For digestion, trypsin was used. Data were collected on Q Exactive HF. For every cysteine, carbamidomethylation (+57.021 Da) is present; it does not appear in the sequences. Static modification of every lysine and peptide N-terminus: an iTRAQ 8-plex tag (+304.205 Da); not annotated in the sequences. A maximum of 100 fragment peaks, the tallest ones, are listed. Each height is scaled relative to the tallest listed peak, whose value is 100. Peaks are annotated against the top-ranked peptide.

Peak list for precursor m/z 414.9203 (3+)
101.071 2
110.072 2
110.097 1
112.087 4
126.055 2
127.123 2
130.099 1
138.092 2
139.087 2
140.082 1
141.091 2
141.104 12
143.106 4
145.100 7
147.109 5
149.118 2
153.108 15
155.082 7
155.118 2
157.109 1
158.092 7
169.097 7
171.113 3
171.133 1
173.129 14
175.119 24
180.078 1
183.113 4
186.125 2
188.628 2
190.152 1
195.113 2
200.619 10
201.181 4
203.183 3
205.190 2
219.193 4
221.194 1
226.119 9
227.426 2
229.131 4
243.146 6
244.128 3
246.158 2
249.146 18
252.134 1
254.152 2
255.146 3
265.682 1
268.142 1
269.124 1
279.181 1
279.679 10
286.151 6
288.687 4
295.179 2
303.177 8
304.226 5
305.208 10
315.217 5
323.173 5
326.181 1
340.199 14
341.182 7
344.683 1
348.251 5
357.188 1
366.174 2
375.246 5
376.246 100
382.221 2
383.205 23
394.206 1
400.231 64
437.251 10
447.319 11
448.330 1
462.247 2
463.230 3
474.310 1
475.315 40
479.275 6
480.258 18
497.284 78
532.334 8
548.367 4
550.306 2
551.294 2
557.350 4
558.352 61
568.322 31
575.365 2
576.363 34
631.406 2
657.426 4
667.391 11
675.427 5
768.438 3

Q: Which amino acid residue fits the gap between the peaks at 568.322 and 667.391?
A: Observed 99.069, residue mass 99.068, matched to valine (V).

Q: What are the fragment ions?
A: 175.119 is y1; 246.158 is y2; 303.177 is y3; 400.231 is y4; 200.619 is y4^2+; 497.284 is y5; 249.146 is y5^2+; 568.322 is y6; 667.391 is y7; 768.438 is y8; 376.246 is b1; 475.315 is b2; 576.363 is b3; 157.109 is y1-18; 158.092 is y1-17; 229.131 is y2-17; 286.151 is y3-17; 382.221 is y4-18; 383.205 is y4-17; 480.258 is y5-17; 551.294 is y6-17; 558.352 is b3-18; 657.426 is b4-18; 548.367 is a3; 141.104 is int(AP-28); 155.082 is int(PG); 169.097 is int(AP); 171.113 is int(VA); 195.113 is int(PP); 226.119 is int(PGA); 252.134 is int(PPG); 323.173 is int(APPG); 112.087 is Imm-R-17

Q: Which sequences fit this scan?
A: {"AVTVAPPGAR": "99%"}

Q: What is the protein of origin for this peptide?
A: Heterogeneous nuclear ribonucleoprotein U (HNRNPU, A0A452DR33), residues 195 to 204.

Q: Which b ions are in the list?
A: b1, b2 and b3.

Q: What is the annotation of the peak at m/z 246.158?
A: The ion y2 accounts for m/z 246.158: the last 2 residues (AR), charge 1+.

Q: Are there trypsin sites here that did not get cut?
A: Missed cleavages: none.